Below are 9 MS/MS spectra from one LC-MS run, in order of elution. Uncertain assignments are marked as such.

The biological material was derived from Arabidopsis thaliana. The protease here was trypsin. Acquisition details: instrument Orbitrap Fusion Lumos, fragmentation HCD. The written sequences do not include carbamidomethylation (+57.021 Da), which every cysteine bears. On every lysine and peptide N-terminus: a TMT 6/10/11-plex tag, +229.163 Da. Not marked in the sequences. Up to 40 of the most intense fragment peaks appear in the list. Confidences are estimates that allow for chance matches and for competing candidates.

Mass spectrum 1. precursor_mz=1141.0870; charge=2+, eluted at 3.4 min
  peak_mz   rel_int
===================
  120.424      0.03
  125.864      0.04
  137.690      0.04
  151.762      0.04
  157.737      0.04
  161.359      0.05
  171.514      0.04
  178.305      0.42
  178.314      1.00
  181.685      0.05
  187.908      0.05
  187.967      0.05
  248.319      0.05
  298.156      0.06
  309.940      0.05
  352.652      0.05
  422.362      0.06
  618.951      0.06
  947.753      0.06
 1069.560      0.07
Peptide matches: no peptide assigned

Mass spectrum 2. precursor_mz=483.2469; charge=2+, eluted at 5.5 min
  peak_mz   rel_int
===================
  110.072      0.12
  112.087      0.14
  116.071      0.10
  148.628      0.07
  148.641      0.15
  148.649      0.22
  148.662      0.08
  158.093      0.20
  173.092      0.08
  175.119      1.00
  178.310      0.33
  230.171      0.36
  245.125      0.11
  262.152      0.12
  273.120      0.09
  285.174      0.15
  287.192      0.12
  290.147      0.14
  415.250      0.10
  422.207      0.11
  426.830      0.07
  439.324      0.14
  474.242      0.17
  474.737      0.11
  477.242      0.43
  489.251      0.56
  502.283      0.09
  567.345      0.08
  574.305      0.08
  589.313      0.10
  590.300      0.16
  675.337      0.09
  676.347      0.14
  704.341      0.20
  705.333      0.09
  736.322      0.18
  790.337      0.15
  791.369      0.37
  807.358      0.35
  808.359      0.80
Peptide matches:
* GSDTNSR: 0.45
* GQSSSDR: 0.15
Fragment annotation (best match):
R-NH3 immonium: 112.087
y1-NH3: 158.093
y1: 175.119
intact tag: 230.171
y2-NH3: 245.125
y2: 262.152
b1: 287.192
precursor-H2O^2: 474.242
precursor-NH3^2: 474.737
y4: 477.242
b3: 489.251
b4: 590.300
a5: 676.347
b5: 704.341
b6: 791.369

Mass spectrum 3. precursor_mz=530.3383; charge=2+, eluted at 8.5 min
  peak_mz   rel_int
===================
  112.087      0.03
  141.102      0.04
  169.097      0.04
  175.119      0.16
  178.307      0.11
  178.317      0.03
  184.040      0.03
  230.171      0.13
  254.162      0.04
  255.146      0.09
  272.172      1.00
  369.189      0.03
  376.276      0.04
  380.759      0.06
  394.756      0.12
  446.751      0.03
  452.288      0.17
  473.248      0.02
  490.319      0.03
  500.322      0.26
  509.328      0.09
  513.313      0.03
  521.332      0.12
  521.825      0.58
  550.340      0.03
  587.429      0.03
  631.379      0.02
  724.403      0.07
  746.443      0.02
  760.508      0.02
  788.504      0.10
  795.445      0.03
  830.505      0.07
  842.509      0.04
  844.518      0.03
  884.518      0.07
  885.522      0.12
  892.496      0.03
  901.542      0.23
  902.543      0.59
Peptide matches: unknown

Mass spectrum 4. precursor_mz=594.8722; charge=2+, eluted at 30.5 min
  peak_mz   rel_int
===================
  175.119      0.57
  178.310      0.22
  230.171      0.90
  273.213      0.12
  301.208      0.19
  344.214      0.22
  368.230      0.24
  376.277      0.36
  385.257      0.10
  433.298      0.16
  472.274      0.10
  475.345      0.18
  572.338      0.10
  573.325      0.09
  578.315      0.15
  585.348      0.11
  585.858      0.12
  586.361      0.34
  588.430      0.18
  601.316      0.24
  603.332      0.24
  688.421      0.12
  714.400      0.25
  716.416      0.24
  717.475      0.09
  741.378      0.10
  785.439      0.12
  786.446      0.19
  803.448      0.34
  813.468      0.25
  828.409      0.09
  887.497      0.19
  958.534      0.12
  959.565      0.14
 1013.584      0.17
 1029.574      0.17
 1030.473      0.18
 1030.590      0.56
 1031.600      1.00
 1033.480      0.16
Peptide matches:
* AGTSGLPK: 0.50
Fragment annotation:
intact tag: 230.171
a1: 273.213
b1: 301.208
y1: 376.277
precursor-NH3^2: 586.361
b5: 603.332
a6: 688.421
b6: 716.416
b7: 813.468

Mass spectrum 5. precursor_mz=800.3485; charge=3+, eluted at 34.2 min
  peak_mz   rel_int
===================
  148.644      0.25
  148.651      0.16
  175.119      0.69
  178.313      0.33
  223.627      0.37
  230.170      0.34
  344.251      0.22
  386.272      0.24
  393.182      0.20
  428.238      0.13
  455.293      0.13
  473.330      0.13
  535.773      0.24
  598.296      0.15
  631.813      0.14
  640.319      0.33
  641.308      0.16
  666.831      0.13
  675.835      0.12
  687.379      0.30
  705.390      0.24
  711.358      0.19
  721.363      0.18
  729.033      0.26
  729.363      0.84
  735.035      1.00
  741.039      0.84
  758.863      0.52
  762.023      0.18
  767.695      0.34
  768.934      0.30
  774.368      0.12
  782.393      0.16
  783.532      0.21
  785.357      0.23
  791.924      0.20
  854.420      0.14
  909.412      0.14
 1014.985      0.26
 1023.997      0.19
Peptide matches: no confident match

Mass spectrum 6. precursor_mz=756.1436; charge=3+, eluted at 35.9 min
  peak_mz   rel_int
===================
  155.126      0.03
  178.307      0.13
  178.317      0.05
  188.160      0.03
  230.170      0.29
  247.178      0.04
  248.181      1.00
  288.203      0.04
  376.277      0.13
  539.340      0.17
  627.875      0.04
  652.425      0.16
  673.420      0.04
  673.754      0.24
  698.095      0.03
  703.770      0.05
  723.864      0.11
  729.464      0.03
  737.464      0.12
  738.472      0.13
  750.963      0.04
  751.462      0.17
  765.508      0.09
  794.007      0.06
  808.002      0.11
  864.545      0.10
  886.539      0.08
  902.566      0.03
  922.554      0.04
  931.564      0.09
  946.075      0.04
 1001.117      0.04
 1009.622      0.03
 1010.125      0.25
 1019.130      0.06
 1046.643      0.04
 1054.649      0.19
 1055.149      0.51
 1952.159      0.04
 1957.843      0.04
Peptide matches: unidentified

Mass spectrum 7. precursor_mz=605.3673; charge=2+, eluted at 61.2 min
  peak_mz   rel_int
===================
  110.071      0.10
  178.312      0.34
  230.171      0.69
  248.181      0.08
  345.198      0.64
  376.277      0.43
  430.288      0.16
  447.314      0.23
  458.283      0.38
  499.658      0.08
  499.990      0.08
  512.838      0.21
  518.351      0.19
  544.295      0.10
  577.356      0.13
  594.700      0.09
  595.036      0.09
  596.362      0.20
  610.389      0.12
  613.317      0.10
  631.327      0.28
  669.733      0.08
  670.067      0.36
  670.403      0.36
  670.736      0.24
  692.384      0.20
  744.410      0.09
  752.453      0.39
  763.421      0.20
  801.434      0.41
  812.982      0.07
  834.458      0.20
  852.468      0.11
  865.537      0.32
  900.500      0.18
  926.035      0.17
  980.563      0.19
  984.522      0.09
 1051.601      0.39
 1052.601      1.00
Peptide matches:
* DLFSAAK: 0.70
Fragment annotation:
intact tag: 230.171
b1: 345.198
y1: 376.277
a2: 430.288
y2: 447.314
b2: 458.283
y3: 518.351
a3: 577.356
precursor-H2O^2: 596.362
b4: 692.384
y5: 752.453
b5: 763.421
b6: 834.458
y6: 865.537

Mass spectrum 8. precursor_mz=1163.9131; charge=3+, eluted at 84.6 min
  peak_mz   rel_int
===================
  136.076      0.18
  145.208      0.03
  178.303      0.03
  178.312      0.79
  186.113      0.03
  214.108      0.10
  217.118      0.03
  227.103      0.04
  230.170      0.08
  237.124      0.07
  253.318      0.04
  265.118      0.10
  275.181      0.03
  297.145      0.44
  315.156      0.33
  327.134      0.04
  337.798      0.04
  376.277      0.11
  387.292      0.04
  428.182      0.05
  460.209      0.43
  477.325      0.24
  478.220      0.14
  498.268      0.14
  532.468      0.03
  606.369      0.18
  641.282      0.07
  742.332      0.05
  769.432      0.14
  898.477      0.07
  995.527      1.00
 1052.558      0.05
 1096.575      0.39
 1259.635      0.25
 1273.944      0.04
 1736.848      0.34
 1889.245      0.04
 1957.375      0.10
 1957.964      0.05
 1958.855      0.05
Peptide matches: unidentified

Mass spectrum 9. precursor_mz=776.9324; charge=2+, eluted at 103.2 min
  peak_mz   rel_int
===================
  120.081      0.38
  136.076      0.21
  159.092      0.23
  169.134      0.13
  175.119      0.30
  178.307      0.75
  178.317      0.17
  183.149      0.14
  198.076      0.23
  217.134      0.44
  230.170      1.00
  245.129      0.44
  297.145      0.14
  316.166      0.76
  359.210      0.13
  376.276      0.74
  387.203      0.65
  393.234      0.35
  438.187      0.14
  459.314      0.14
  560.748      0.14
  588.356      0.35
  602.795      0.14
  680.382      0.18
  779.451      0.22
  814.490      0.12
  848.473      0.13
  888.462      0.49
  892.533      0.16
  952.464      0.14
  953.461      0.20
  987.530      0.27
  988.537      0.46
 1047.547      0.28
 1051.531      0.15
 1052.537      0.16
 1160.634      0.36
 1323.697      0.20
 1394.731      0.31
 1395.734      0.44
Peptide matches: unknown